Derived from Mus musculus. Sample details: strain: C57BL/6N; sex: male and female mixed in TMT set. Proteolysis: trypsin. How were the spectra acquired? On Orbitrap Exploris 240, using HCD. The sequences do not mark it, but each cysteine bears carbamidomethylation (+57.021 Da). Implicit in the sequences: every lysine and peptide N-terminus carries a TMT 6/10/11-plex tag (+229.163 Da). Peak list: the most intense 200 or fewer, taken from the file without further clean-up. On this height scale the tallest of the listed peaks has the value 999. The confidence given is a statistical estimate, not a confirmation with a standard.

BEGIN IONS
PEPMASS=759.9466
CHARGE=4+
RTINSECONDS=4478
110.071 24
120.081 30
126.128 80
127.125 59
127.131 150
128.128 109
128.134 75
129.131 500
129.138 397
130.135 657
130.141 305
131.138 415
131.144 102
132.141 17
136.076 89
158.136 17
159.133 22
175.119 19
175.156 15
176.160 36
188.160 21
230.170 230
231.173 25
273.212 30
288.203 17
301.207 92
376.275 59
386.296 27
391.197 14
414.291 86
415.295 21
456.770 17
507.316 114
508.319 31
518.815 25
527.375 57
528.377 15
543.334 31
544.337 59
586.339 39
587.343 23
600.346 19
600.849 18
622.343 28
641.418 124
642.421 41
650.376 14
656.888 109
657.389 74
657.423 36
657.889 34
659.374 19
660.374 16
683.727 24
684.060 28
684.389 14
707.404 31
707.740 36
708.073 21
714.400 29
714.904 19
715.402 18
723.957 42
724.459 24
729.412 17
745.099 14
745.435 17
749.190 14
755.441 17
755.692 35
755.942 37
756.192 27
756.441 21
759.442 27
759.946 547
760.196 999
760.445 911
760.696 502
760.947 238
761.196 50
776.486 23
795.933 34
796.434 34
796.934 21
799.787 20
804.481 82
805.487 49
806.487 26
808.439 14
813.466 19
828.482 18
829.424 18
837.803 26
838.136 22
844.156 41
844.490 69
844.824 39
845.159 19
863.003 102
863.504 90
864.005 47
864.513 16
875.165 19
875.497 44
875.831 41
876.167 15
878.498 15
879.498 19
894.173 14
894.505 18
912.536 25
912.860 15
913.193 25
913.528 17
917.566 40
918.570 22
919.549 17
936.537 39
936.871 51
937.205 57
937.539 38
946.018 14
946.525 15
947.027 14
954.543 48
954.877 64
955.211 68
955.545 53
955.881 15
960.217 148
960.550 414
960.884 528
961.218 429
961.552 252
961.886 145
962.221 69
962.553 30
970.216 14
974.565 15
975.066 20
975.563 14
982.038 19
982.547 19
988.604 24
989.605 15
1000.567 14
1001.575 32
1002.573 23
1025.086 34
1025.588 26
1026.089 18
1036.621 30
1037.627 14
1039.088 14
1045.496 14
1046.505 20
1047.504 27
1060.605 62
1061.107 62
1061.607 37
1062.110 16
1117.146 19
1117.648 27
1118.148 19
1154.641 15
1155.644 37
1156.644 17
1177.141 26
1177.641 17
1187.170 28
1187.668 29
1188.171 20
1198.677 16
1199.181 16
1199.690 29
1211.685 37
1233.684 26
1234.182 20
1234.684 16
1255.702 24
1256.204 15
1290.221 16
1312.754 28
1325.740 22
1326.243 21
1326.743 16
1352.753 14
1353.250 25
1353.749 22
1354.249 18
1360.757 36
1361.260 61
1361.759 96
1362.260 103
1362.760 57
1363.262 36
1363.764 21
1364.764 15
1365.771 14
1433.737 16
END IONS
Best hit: AILNYIATKYDLYGKDMK, probability 99%
Elemental formula: C130[13C]16H234N26[15N]4O36S | Calculated monoisotopic mass: 3035.7541 Da | Error: +1.1 ppm | Intensity explained: 66% | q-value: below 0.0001 | Precursor neutral mass: 3035.757 Da | Order not shown by the fragments: G14-K15
Interpreted peaks:
m/z 126.128: reporter ion
m/z 127.125: reporter ion
m/z 127.131: reporter ion
m/z 128.128: reporter ion
m/z 128.134: reporter ion
m/z 129.131: reporter ion
m/z 129.138: reporter ion
m/z 130.135: reporter ion
m/z 130.141: reporter ion
m/z 131.138: reporter ion
m/z 131.144: reporter ion
m/z 132.141: reporter ion isotope
m/z 136.076: imm. Y
m/z 230.170: whole tag
m/z 231.173: whole tag isotope
m/z 273.212: a1
m/z 301.207: b1
m/z 376.275: y1
m/z 386.296: a2
m/z 391.197: internal LNY
m/z 414.291: b2
m/z 415.295: b2 isotope
m/z 507.316: y2
m/z 508.319: y2 isotope
m/z 518.815: y5 2+
m/z 527.375: b3
m/z 528.377: b3 isotope
m/z 600.346: y6 2+
m/z 600.849: y6 2+ isotope
m/z 622.343: y3
m/z 641.418: b4
m/z 642.421: b4 isotope
m/z 656.888: y7 2+
m/z 657.389: y7 2+ isotope
m/z 657.889: y7 2+ 2nd isotope
m/z 683.727: y11 3+
m/z 684.060: y11 3+ isotope
m/z 684.389: y11 3+ 2nd isotope
m/z 707.404: y12 3+
m/z 707.740: y12 3+ isotope
m/z 708.073: y12 3+ 2nd isotope
m/z 714.400: y8 2+
m/z 714.904: y8 2+ isotope
m/z 715.402: y8 2+ 2nd isotope
m/z 723.957: b9 2+
m/z 724.459: b9 2+ isotope
m/z 745.099: y13 3+
m/z 745.435: y13 3+ isotope
m/z 755.441: precursor-H2O 4+
m/z 755.692: precursor-NH3 4+
m/z 755.942: precursor-NH3 4+ isotope
m/z 756.192: precursor-NH3 4+ 2nd isotope
m/z 756.441: precursor-NH3 4+ 3rd isotope
m/z 759.946: precursor 4+
m/z 760.196: precursor 4+ isotope
m/z 760.445: precursor 4+ 2nd isotope
m/z 760.696: precursor 4+ 3rd isotope
m/z 776.486: a5
m/z 795.933: y9 2+
m/z 796.434: y9 2+ isotope
m/z 796.934: y9 2+ 2nd isotope
m/z 804.481: b5
m/z 805.487: b5 isotope
m/z 806.487: b5 2nd isotope
m/z 844.156: b16 3+
m/z 844.490: b16 3+ isotope
m/z 844.824: b16 3+ 2nd isotope
m/z 845.159: b16 3+ 3rd isotope
m/z 863.003: b11 2+
m/z 863.504: b11 2+ isotope
m/z 864.005: b11 2+ 2nd isotope
m/z 864.513: b11 2+ 3rd isotope
m/z 875.165: y16 3+
m/z 875.497: y16 3+ isotope
m/z 875.831: y16 3+ 2nd isotope
m/z 876.167: y16 3+ 3rd isotope
m/z 917.566: b6
m/z 918.570: b6 isotope
m/z 919.549: b12 2+
m/z 974.565: y10 2+
m/z 975.066: y10 2+ isotope
m/z 975.563: y10 2+ 2nd isotope
m/z 988.604: b7
m/z 989.605: b7 isotope
m/z 1025.086: y11 2+
m/z 1025.588: y11 2+ isotope
m/z 1026.089: y11 2+ 2nd isotope
m/z 1036.621: y5
m/z 1037.627: y5 isotope
m/z 1060.605: y12 2+
m/z 1061.107: y12 2+ isotope
m/z 1061.607: y12 2+ 2nd isotope
m/z 1062.110: y12 2+ 3rd isotope
m/z 1117.146: y13 2+
m/z 1117.648: y13 2+ isotope
m/z 1118.148: y13 2+ 2nd isotope
m/z 1198.677: y14 2+
m/z 1199.181: y14 2+ isotope
m/z 1199.690: y6
m/z 1255.702: y15 2+
m/z 1256.204: y15 2+ isotope
Further peaks fit a co-eluting peptide: ADAVQDSEMVELVELEIR (3+), giving y1 175.119, y2 288.203, b4 586.339, y5 659.374, b6 829.424, y8 1000.567, b8 1045.496